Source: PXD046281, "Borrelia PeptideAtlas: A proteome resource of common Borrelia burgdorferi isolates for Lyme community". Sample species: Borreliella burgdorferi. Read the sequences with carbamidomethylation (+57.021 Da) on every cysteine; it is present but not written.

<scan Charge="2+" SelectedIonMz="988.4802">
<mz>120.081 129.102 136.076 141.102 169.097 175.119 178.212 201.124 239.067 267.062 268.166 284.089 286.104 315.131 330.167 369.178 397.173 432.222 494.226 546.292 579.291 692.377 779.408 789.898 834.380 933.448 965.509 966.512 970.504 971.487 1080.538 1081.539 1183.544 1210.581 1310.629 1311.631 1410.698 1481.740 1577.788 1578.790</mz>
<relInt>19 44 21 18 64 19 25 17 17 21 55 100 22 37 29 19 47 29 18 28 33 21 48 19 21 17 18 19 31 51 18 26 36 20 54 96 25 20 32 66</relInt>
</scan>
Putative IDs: {"[Acetyl]-QDLPAVTEDSVSLFNGNK": "99%"}
Modifications: acetylation on the N-terminus; Calculated mass: 1974.9535 Da; Precursor error: -3.8 ppm; Matched intensity: 33%; Cleavages seen: 9 of 17; Order not fixed by the main ion series: Q1-D2, P4-V6, T7-E8, S10-V11, N15-K18
What each peak is: {"internal PAV": 268.166, "y12": 1310.629, "y7": 779.408, "y1-H2O": 129.102, "y5": 579.291, "y15": 1577.788, "y4": 432.222, "internal VTE": 330.167, "b2": 286.104, "y6": 692.377, "y9 isotope": 966.512, "imm F": 120.081, "y10": 1080.538, "y9": 965.509}